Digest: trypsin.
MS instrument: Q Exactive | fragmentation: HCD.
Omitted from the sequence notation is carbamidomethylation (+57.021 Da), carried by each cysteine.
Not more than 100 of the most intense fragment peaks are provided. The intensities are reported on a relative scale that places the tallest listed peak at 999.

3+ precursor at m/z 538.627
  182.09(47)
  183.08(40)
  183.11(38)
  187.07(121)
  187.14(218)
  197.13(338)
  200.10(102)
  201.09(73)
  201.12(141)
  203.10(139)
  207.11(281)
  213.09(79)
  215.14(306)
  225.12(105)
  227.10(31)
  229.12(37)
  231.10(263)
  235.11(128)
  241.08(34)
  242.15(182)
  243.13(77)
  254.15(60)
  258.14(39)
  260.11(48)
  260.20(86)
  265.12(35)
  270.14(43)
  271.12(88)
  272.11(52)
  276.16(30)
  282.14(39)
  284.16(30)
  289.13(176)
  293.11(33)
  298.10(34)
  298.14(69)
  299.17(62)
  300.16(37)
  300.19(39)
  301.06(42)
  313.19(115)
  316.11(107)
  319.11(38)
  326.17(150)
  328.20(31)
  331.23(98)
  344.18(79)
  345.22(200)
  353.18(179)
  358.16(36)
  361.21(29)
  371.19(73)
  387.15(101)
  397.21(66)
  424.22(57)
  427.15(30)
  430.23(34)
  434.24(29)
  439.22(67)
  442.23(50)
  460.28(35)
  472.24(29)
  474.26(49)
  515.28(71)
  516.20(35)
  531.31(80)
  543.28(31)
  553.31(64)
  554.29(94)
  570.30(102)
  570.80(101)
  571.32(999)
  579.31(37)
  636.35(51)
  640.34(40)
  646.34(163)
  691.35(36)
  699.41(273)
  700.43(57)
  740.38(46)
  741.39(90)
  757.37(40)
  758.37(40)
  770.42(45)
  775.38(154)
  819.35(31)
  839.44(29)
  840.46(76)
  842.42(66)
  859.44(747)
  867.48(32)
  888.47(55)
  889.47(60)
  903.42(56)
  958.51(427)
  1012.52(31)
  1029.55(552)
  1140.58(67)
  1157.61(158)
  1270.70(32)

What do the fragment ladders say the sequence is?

The precursor at m/z 538.627 with charge 3+ has a neutral mass of 1612.859 Da.

The y series is read from the C-terminus and starts from water plus a proton (19.018):
y ion 345.22: +326.20 = an unassigned stretch
y ion 474.26: +129.04 = E
y ion 571.32: +97.06 = P
y ion 699.41: +128.09 = K
y ion 859.44: +160.03 = C(+57.02)
y ion 958.51: +99.07 = V
y ion 1029.55: +71.04 = A
y ion 1157.61: +128.06 = Q
y ion 1270.70: +113.09 = L/I
Remainder from the last y ion to MH+: 343.17 = an unassigned stretch

b ladder, starting at 1.007 for a proton, read from the N-terminus:
b2 215.14: +214.13 = possibly L/I + T
b3 344.18: +129.04 = E

Sequence with mass gaps: [gap 214.13]ELQAVCKPE[gap 326.20]. L = Leu or Ile.

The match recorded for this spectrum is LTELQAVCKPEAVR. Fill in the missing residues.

214.13: LT, 214.132 by calculation
326.20: AVR, 326.207 by calculation
Peptide mass: 1612.861 Da (calculated).

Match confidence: very high, 99%
Fragment ions: [(183.08, "internal EA-H2O"), (187.14, "a2"), (197.13, "b2-H2O"), (200.10, "internal QA"), (201.09, "internal EA"), (203.10, "internal TE-CO"), (213.09, "internal TE-H2O"), (215.14, "b2"), (225.12, "internal EL-H2O"), (227.10, "internal PE"), (231.10, "internal TE"), (242.15, "internal LQ"), (243.13, "internal EL"), (260.11, "internal VC"), (289.13, "internal CK"), (298.14, "internal PEA"), (299.17, "internal QAV"), (313.19, "internal LQA"), (326.17, "b3-H2O"), (328.20, "y3-NH3"), (344.18, "b3"), (345.22, "y3"), (353.18, "internal ELQ-H2O"), (371.19, "internal ELQ"), (397.21, "internal PEAV"), (430.23, "y7++"), (442.23, "internal ELQA"), (472.24, "internal TELQ"), (474.26, "y4"), (515.28, "y9++"), (553.31, "y5-H2O"), (554.29, "y5-NH3"), (570.30, "y10-H2O++"), (570.80, "y10-NH3++"), (571.32, "y5"), (579.31, "y10++"), (699.41, "y6"), (842.42, "y7-NH3"), (859.44, "y7"), (958.51, "y8"), (1012.52, "y9-NH3"), (1029.55, "y9"), (1140.58, "y10-NH3"), (1157.61, "y10"), (1270.70, "y11")]
Looks chimeric with: ADLEDAEALK (2+), giving b2 187.07, y2 260.20, b3 300.16, y3 331.23, y4 460.28, y5 531.31, y6 646.34, y7 775.38, y8 888.47